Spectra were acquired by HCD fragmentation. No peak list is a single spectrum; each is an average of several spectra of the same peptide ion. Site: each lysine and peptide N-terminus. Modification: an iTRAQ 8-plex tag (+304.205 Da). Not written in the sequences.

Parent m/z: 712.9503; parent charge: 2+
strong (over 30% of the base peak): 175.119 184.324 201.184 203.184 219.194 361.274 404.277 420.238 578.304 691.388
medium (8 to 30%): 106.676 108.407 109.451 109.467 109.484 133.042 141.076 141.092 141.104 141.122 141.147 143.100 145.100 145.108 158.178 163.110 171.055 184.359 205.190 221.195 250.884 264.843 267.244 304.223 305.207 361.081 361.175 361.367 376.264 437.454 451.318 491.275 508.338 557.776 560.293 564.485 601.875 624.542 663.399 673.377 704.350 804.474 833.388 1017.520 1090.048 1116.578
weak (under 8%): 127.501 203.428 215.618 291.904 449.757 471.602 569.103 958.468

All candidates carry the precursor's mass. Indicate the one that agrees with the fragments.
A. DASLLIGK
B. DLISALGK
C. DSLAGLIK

A

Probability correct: 99%
Annotated peaks: 305.207 cleaved tag, 420.238 b1, 451.318 y1, 491.275 b2, 508.338 y2, 560.293 b3-H2O, 578.304 b3, 663.399 a4, 673.377 b4-H2O, 691.388 b4, 804.474 b5